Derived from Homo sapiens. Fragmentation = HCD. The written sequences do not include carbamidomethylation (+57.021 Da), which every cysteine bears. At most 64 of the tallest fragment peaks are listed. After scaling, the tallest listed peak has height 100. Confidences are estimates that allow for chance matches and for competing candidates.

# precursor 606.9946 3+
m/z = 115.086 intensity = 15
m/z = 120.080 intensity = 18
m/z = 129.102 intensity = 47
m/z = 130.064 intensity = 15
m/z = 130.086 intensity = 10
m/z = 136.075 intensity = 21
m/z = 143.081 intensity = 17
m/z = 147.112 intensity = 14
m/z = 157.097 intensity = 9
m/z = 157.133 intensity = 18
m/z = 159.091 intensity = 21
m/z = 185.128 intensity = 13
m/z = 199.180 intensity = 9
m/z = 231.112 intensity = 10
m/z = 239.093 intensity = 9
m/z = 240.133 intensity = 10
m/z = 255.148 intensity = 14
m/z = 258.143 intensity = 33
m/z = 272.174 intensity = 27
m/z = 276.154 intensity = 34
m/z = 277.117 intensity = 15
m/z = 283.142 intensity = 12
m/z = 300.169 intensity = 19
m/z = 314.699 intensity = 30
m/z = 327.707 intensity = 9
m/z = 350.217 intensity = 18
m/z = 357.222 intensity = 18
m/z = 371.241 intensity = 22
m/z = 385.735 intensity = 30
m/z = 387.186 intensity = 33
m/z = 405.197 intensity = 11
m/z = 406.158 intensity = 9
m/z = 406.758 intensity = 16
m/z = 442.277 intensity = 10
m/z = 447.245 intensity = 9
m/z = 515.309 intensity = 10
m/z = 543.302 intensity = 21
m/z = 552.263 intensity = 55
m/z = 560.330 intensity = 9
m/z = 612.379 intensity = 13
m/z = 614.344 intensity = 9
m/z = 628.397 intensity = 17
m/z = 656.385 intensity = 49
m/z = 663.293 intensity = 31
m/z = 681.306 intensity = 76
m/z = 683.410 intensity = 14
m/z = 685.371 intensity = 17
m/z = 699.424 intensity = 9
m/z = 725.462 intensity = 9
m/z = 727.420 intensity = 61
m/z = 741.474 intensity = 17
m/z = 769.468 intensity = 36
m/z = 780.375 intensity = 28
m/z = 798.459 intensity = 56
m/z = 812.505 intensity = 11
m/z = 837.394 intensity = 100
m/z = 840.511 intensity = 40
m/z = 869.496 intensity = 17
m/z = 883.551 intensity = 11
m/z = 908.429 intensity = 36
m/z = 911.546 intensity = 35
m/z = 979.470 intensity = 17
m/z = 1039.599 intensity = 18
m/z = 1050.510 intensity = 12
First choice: SIRWLLAAAGVEFEEK
Confidence: 99%
PTMs: none; Formula: C84H131N21O24; Precursor error: -3.1 ppm; Matched intensity: 67%; Bond coverage: 13 of 15; From protein: Glutathione S-transferase A2 (GSTA2, P09210); Residues: 18-33; Neutral mass: 1817.962 Da
Labelled peaks: 837.394 y7 | 681.306 y5 | 552.263 y4 | 656.385 b5 | 129.102 y1-H2O | 840.511 b7 | 908.429 y8 | 769.468 b6 | 911.546 b8 | 276.154 y2 | 387.186 y3-H2O | 258.143 y2-H2O | 663.293 y5-H2O | 780.375 y6 | 272.174 int. WL-CO | 543.302 b4 | 159.091 immonium W | 300.169 int. WL | 120.080 immonium F | 1039.599 b10 | 157.133 int. LA-CO | 357.222 b3 | 143.081 int. AA | 979.470 y9 | 741.474 a6 | 115.086 int. AA-CO | 277.117 int. EF | 147.112 y1 | 185.128 int. LA | 1050.510 y10 | 883.551 a8 | 405.197 y3 | 515.309 a4 | 130.086 y1-NH3 | 406.158 int. EFE | 157.097 int. GV